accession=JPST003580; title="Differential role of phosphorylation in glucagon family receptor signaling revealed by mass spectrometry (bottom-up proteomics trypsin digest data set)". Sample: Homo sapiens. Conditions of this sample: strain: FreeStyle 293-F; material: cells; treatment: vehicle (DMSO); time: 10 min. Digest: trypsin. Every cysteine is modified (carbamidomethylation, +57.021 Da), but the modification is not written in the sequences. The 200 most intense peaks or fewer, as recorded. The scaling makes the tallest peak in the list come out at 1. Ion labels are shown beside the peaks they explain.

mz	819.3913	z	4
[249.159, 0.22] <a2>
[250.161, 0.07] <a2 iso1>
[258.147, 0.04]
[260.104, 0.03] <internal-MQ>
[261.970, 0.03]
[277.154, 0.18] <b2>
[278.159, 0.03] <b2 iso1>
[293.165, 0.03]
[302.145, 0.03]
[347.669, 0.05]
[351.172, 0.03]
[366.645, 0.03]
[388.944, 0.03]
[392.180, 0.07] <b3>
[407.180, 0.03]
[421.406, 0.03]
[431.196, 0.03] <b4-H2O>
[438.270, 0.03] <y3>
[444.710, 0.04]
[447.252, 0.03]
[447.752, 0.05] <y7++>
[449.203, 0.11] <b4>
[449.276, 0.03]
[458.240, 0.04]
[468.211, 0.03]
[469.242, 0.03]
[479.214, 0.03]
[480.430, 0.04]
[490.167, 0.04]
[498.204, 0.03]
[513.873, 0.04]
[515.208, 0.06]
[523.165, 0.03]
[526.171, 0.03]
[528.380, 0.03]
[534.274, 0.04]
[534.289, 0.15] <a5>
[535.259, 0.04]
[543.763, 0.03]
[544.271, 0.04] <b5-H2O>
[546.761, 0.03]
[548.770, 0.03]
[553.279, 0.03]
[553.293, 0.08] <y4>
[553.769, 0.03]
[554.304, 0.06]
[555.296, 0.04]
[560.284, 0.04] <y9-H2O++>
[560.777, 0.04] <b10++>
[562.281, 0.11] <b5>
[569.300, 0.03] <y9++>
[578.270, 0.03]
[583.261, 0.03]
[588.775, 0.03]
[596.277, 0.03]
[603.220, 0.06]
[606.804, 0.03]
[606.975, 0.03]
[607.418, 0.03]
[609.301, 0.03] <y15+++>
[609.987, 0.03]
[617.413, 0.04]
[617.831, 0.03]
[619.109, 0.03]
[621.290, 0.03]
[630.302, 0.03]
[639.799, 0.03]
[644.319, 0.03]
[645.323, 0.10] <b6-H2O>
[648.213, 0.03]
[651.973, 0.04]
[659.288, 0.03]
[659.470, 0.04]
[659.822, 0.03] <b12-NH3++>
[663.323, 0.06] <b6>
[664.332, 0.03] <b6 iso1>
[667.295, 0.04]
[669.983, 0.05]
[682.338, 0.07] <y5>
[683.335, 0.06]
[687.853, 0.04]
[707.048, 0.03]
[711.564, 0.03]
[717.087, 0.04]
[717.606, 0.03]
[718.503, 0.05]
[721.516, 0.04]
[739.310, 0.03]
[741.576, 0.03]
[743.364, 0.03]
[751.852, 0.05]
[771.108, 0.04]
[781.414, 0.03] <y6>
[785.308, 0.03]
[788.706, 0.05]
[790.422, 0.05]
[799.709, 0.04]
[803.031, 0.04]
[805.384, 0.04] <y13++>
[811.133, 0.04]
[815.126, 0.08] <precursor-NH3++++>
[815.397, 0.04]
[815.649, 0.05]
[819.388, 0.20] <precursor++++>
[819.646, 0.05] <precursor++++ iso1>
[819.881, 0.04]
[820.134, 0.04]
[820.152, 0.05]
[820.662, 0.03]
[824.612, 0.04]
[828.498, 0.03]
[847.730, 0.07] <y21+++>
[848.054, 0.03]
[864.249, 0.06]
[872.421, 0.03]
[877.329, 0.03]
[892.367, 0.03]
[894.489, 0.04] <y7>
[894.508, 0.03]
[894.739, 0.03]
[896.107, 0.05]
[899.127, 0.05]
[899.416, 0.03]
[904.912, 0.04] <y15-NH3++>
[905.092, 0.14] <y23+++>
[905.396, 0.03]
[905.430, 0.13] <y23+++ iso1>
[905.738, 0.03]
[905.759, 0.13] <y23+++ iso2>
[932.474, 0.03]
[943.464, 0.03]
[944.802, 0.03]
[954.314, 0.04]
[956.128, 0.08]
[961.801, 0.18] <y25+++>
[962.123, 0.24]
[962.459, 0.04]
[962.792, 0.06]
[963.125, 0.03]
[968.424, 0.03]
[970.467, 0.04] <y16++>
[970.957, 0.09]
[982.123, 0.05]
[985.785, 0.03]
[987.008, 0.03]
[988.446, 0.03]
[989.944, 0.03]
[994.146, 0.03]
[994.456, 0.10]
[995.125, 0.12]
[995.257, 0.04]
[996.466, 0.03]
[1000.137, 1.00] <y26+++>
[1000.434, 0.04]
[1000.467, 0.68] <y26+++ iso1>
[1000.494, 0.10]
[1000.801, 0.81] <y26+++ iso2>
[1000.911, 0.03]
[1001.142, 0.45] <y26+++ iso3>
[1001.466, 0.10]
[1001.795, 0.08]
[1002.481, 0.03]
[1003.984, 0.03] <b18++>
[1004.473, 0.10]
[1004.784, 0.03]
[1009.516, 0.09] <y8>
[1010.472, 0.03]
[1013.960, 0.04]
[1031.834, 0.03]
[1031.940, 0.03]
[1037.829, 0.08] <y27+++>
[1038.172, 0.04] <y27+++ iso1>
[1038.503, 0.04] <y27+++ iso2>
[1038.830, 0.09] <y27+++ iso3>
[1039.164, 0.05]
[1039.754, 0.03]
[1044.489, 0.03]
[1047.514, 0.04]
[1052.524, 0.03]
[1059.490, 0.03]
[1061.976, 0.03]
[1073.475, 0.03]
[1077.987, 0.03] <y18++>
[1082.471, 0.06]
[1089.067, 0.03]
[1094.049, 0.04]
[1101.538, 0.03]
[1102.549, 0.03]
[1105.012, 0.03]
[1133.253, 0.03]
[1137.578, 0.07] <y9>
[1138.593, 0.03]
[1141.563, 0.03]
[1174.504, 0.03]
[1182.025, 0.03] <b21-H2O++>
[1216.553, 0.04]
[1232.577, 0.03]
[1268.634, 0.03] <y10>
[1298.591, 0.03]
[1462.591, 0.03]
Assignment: YLDGLTAERTSQNSELNNMQDLVEDYKK
Certainty: near certain, 99%
Formula: C138H220N38O52S; Theoretical neutral mass: 3273.5460 Da; Share of listed intensity explained: 51%; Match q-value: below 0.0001; Neutral mass: 3273.536 Da; Residues the ladder does not order: E8-T10, S11-Q12, S14-E15, L16-N18, Y26-K28